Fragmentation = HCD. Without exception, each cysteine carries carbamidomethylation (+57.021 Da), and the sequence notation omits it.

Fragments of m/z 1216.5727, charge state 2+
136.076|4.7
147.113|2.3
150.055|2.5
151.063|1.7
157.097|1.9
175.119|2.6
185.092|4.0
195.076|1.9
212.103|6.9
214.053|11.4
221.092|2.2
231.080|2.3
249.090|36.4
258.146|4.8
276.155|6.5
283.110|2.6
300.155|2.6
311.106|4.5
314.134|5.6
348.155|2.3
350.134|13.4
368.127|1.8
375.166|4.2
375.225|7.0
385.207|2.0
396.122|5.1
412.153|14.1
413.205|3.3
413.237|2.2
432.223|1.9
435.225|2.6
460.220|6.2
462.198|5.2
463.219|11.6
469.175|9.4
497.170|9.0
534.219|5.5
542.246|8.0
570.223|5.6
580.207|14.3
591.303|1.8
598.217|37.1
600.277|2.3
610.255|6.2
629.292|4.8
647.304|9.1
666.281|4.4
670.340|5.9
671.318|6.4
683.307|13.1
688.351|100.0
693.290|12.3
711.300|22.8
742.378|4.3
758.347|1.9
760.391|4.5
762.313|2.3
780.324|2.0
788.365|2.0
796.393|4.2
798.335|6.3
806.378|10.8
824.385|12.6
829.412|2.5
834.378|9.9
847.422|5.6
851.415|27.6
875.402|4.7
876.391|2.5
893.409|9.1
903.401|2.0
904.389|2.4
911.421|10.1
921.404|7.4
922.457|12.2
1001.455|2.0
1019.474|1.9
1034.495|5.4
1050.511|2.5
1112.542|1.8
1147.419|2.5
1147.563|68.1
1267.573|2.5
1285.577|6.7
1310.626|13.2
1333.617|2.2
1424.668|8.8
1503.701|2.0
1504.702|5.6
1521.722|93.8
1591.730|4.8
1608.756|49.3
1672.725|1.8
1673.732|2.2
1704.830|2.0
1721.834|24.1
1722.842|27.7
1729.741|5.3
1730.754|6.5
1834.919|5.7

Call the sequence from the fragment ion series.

Neutral mass 2431.131 Da (precursor m/z 1216.5727, 2+).

The y ions, taken from the C-terminus, build up from water plus a proton (19.018):
y1 147.113: +128.095 = K
y2 276.155: +129.042 = E
y3 375.225: +99.070 = V
y5 591.303: +216.078 = possibly D + T, or E + S
y6 688.351: +97.048 = P
y7 851.415: +163.064 = Y
y8 922.457: +71.042 = A
y9 1050.511: +128.054 = Q
y10 1147.563: +97.052 = P
y11 1310.626: +163.063 = Y
y12 1424.668: +114.042 = N
y13 1521.722: +97.054 = P
y14 1608.756: +87.034 = S
y15 1721.834: +113.078 = L/I
y16 1834.919: +113.085 = L/I
Taking the last y ion from MH+ leaves 597.22 = an unread stretch

From the N-terminus, the b series, with one proton (1.007) as its origin:
b2 249.090: +248.083 = possibly M(+15.99) + T
b3 412.153: +163.063 = Y
b4 469.175: +57.022 = G
b5 598.217: +129.042 = E
b6 711.300: +113.083 = L/I
b7 824.385: +113.085 = L/I
b8 911.421: +87.036 = S
b? 1285.577: +374.156 = an unread stretch

Combined: {248.083}YGELLSPNYPQAYP{216.078}VEK. These steps give only the mass of each gap. Mass does not tell L from I, so L stands for either.

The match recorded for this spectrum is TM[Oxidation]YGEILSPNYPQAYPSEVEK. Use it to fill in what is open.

TM[Oxidation] accounts for the 248.083 gap (calc. 248.083).
SE accounts for the 216.078 gap (calc. 216.075).
The whole peptide comes to 2431.125 Da, against 2431.131 measured.

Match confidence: 99%
Assignments: y1 (147.113); y2 (276.155); y3 (375.225); y5 (591.303); y6 (688.351); y7 (851.415); y8 (922.457); y9 (1050.511); y10 (1147.563); y11 (1310.626); y12 (1424.668); y13 (1521.722); y14 (1608.756); y15 (1721.834); y16 (1834.919); b2 (249.090); b3 (412.153); b4 (469.175); b5 (598.217); b6 (711.300); b7 (824.385); b8 (911.421); b11 (1285.577); y2-H2O (258.146); y6-H2O (670.340); y11-NH3^2 (647.304); y13-H2O (1503.701); y13-NH3 (1504.702); y14-NH3 (1591.730); b2-CH4SO (185.092); b2-H2O (231.080); b3-CH4SO (348.155); b5-CH4SO (534.219); b5-H2O (580.207); b6-H2O (693.290); b7-CH4SO (760.391); b7-H2O (806.378); b8-CH4SO (847.422); b8-H2O (893.409); b11-H2O (1267.573); a5 (570.223); a6 (683.307); a7 (796.393); int. PN (212.103); int. YG (221.092); int. M[Oxidation]Y-CO (283.110); int. GEI (300.155); int. M[Oxidation]Y (311.106); int. PSE (314.134); int. YGE (350.134); int. M[Oxidation]YG (368.127); int. PNY (375.166); int. PSEV (413.205); int. GEIL (413.237); int. YPQA (460.220); int. SPNY (462.198); int. YGEI (463.219); int. M[Oxidation]YGE (497.170); int. PSEVE (542.246); int. PNYPQ (600.277); int. PNYPQA (671.318); imm Y (136.076); y15 isotope (1722.842)